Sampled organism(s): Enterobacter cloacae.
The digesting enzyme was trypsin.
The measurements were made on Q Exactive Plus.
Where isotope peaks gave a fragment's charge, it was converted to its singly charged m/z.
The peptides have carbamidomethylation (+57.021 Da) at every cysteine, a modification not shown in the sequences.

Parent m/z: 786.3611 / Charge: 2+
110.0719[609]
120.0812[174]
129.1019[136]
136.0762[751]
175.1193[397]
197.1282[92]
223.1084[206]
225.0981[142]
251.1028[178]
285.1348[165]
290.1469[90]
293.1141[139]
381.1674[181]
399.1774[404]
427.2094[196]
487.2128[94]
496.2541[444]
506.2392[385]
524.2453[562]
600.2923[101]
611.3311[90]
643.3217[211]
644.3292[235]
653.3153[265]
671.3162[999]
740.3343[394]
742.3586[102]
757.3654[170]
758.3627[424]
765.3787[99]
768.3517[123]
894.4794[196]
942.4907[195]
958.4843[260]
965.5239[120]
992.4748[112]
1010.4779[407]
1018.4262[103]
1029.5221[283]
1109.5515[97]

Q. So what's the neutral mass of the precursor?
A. 1570.708 Da, found by subtracting 1.00728 from the m/z and multiplying the difference by 2.

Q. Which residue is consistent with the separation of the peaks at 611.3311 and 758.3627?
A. The distance between the peaks is 147.0316, which fits the residue mass of methionine (M) with oxidation, 147.0354.

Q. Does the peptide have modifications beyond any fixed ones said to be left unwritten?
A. Yes, record oxidation on M8.

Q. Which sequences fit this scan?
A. {"YSYEASLM(+15.99)ALHDR": 0.99}

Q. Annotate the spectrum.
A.
175.12	y1
290.15	y2
427.21	y3
611.33	y5
758.36	y6
958.48	y8
1029.52	y9
251.10	b2
894.48	y8-CH4SO
965.52	y9-CH4SO
223.11	a2
110.07	immonium H
136.08	immonium Y

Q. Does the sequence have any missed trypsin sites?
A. No.

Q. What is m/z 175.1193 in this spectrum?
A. Ion y1 is the peak at m/z 175.1193: the last residue (R), charge 1+.

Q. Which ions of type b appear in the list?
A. b2.

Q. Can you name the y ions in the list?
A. y1, y2, y3, y5, y6, y8 and y9.